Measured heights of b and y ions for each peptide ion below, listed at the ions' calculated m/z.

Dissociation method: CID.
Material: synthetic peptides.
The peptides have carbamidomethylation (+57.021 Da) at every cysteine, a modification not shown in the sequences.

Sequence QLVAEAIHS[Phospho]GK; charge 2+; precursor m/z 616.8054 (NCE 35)
<peaks>
pico 204.134 intens. 30 y2
pico 242.150 intens. 62 b2
pico 311.141 intens. 15 y5^2
pico 341.218 intens. 82 b3
pico 371.133 intens. 77 y3
pico 411.181 intens. 22 y7^2
pico 412.255 intens. 15 b4
pico 431.743 intens. 18 b8^2
pico 446.700 intens. 56 y8^2
pico 496.234 intens. 45 y9^2
pico 508.192 intens. 82 y4
pico 515.242 intens. 32 b9^2
pico 541.298 intens. 72 b5
pico 543.753 intens. 48 b10^2
pico 552.776 intens. 82 y10^2
pico 612.335 intens. 3 b6
pico 621.276 intens. 11 y5
pico 692.313 intens. 100 y6
pico 725.419 intens. 16 b7
pico 821.355 intens. 24 y7
pico 862.478 intens. 93 b8
pico 892.392 intens. 99 y8
pico 991.461 intens. 97 y9
pico 1029.476 intens. 7 b9
pico 1086.498 intens. 34 b10
pico 1104.545 intens. 3 y10
</peaks>

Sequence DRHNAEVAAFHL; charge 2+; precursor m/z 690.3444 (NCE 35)
<peaks>
pico 269.161 intens. 22 y2
pico 272.135 intens. 3 b2
pico 362.162 intens. 2 b6^2
pico 393.711 intens. 3 y7^2
pico 409.194 intens. 2 b3
pico 411.696 intens. 4 b7^2
pico 416.229 intens. 10 y3
pico 429.229 intens. 3 y8^2
pico 447.215 intens. 14 b8^2
pico 482.733 intens. 27 b9^2
pico 486.251 intens. 2 y9^2
pico 487.266 intens. 9 y4
pico 523.237 intens. 5 b4
pico 554.780 intens. 3 y10^2
pico 556.268 intens. 17 b10^2
pico 558.303 intens. 18 y5
pico 594.274 intens. 6 b5
pico 624.797 intens. 100 b11^2
pico 632.831 intens. 76 y11^2
pico 657.372 intens. 18 y6
pico 723.317 intens. 13 b6
pico 786.414 intens. 2 y7
pico 822.385 intens. 15 b7
pico 857.452 intens. 3 y8
pico 893.422 intens. 15 b8
pico 964.460 intens. 34 b9
pico 971.495 intens. 2 y9
pico 1108.553 intens. 5 y10
pico 1111.528 intens. 87 b10
</peaks>

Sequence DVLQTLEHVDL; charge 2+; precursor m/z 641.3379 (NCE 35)
<peaks>
pico 215.103 intens. 10 b2
pico 247.129 intens. 14 y2
pico 328.187 intens. 10 b3
pico 346.197 intens. 3 y3
pico 413.719 intens. 3 y7^2
pico 456.245 intens. 8 b4
pico 468.743 intens. 22 b8^2
pico 477.748 intens. 1 y8^2
pico 483.256 intens. 11 y4
pico 518.277 intens. 5 b9^2
pico 534.290 intens. 31 y9^2
pico 557.293 intens. 10 b5
pico 575.791 intens. 100 b10^2
pico 583.824 intens. 5 y10^2
pico 612.299 intens. 20 y5
pico 670.377 intens. 12 b6
pico 725.383 intens. 13 y6
pico 799.420 intens. 11 b7
pico 826.430 intens. 27 y7
pico 936.479 intens. 23 b8
pico 954.489 intens. 14 y8
pico 1035.547 intens. 44 b9
pico 1067.573 intens. 8 y9
pico 1150.574 intens. 18 b10
</peaks>

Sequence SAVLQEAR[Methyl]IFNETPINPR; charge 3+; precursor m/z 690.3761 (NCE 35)
<peaks>
pico 258.145 intens. 6 b3
pico 272.172 intens. 12 y2
pico 298.679 intens. 11 y5^2
pico 349.203 intens. 4 y6^2
pico 371.229 intens. 8 b4
pico 386.215 intens. 10 y3
pico 413.725 intens. 3 y7^2
pico 435.246 intens. 13 b8^2
pico 470.746 intens. 8 y8^2
pico 491.788 intens. 15 b9^2
pico 499.299 intens. 9 y4
pico 544.280 intens. 12 y9^2
pico 565.322 intens. 40 b10^2
pico 596.352 intens. 100 y5
pico 600.822 intens. 10 y10^2
pico 622.343 intens. 28 b11^2
pico 628.330 intens. 24 b6
pico 697.399 intens. 21 y6
pico 699.367 intens. 5 b7
pico 721.399 intens. 17 y12^2
pico 737.388 intens. 66 b13^2
pico 785.920 intens. 17 y13^2
pico 826.442 intens. 24 y7
pico 842.457 intens. 9 b15^2
pico 849.950 intens. 22 y14^2
pico 869.484 intens. 13 b8
pico 899.478 intens. 26 b16^2
pico 906.492 intens. 16 y15^2
pico 940.485 intens. 33 y8
pico 948.005 intens. 11 b17^2
pico 982.568 intens. 26 b9
pico 991.545 intens. 4 y17^2
pico 1087.553 intens. 3 y9
pico 1129.636 intens. 20 b10
pico 1200.637 intens. 2 y10
pico 1243.679 intens. 2 b11
pico 1372.722 intens. 2 b12
pico 1473.770 intens. 8 b13
</peaks>

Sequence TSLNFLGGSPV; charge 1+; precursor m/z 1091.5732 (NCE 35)
<peaks>
pico 416.214 intens. 2 y5
pico 529.298 intens. 6 y6
pico 563.282 intens. 3 b5
pico 676.366 intens. 21 y7
pico 733.388 intens. 4 b7
pico 790.409 intens. 16 y8
pico 877.441 intens. 100 b9
pico 903.493 intens. 3 y9
pico 974.494 intens. 3 b10
</peaks>